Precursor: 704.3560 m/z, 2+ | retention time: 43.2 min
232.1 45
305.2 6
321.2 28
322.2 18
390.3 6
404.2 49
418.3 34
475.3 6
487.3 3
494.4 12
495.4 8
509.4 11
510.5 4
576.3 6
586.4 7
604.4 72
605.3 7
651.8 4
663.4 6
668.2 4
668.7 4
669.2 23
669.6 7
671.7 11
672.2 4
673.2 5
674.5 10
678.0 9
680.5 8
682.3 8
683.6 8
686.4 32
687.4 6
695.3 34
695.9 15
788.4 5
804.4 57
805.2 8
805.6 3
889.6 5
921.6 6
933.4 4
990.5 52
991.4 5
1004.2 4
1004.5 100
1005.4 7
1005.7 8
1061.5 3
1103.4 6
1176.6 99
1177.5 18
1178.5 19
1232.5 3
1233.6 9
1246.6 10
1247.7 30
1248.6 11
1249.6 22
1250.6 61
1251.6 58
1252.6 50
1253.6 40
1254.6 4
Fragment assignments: 1004.5 b7; 1176.6 b9; 604.4 b3; 804.4 y8; 990.5 y10; 404.2 y4; 232.1 y2; 695.3 parent-H2O²⁺; 418.3 b1; 1177.5 b9 iso1; 1233.6 b10; 805.2 y8 iso1; 1005.4 b7 iso1; 586.4 b3-H2O; 605.3 b3 iso1; 475.3 b2; 390.3 a1; 576.3 a3; 991.4 y10 iso1; 788.4 b5; 889.6 b6; 933.4 y9; 1061.5 b8
First choice: [TMTpro]-LGEPSTDGDGR, near certain, 99%
Elemental formula: C51[13C]7H95N15[15N]2O23
Calculated mass: 1406.6962 Da
Explained intensity: 52%
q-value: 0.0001
Organism: Streptomyces formicae
Neutral mass: 1406.697 Da
Order not fixed by the main ion series: P4-S5

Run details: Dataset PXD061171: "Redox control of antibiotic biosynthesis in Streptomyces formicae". Origin (species): Streptomyces formicae. Recorded for this sample: material: whole-cell biomass; medium: SFM agar; time: 5 days growth. The peptides come from proteins digested with trypsin. MS/MS on Orbitrap Eclipse, fragmentation by CID. Expect fragment mass errors of up to 0.5 m/z.